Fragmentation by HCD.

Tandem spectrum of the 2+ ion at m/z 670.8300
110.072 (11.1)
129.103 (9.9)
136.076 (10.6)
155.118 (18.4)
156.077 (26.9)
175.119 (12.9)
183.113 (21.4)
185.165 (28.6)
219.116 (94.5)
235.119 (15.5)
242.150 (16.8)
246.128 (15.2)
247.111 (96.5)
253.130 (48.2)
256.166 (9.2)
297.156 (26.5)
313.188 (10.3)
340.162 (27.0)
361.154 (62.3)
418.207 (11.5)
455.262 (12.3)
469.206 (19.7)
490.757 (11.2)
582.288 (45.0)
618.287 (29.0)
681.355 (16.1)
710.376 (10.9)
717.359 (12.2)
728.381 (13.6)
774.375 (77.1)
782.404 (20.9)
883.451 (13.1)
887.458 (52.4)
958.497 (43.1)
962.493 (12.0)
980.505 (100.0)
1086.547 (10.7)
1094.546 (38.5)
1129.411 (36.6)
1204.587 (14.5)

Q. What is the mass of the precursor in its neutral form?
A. Result 1339.645 Da; calc: (m/z − 1.00728) × 2.

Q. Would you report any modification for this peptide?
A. Yes, it is modified: oxidation on M1.

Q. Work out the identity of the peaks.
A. 156.077 -> y1 +H; 253.130 -> y2 +P; 340.162 -> y3 +S; 469.206 -> y4 +E; 582.288 -> y5 +L; 681.355 -> y6 +V; 782.404 -> y7 +T; 883.451 -> y8 +T; 980.505 -> y9 +P; 490.757 -> y9^2; 1094.546 -> y10 +N; 247.111 -> b2 +M[Oxidation]V; 361.154 -> b3 +N; 235.119 -> y2-H2O; 962.493 -> y9-H2O; 183.113 -> b2-CH4SO; 297.156 -> b3-CH4SO; 219.116 -> a2; 110.072 -> immonium H

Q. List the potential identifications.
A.
1) M[Oxidation]VNPTTVLESPH (very high, 99%)

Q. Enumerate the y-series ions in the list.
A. y1, y2, y3, y4, y5, y6, y7, y8, y9 and y10.